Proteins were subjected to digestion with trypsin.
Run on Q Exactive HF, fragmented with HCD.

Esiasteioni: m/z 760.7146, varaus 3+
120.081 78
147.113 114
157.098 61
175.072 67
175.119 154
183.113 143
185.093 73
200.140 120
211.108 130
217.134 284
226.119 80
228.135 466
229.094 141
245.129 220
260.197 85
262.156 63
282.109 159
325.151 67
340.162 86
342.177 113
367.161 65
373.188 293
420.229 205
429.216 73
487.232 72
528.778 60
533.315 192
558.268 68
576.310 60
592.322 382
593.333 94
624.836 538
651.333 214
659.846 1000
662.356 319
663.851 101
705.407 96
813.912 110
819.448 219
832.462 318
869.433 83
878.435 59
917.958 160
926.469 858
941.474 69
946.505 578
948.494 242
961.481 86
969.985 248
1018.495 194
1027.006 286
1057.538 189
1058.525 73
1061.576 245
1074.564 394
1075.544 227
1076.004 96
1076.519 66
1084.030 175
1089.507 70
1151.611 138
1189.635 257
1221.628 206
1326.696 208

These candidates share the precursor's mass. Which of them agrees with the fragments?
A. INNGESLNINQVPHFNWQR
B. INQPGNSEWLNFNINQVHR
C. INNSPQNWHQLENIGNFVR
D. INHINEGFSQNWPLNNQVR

C fits best. Matched b and y ions by option: 8 for A, 4 for B, 16 for C and 5 for D.

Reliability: confident
Peaks accounted for:
120.081 → F immonium
157.098 → internal SP-CO
175.119 → y(1)
185.093 → internal SP
200.140 → a(2)
211.108 → b(2)-NH3
226.119 → internal PQ
228.135 → b(2)
229.094 → internal NN
325.151 → b(3)-NH3
340.162 → internal PQN
342.177 → b(3)
592.322 → y(5)
663.851 → y(11)++
705.407 → y(6)
813.912 → y(13)++
819.448 → y(7)
869.433 → y(14)-NH3++
917.958 → y(15)-NH3++
926.469 → y(15)++
948.494 → y(8)
961.481 → y(16)-NH3++
969.985 → y(16)++
1018.495 → y(17)-NH3++
1027.006 → y(17)++
1061.576 → y(9)
1084.030 → y(18)++
1189.635 → y(10)
1326.696 → y(11)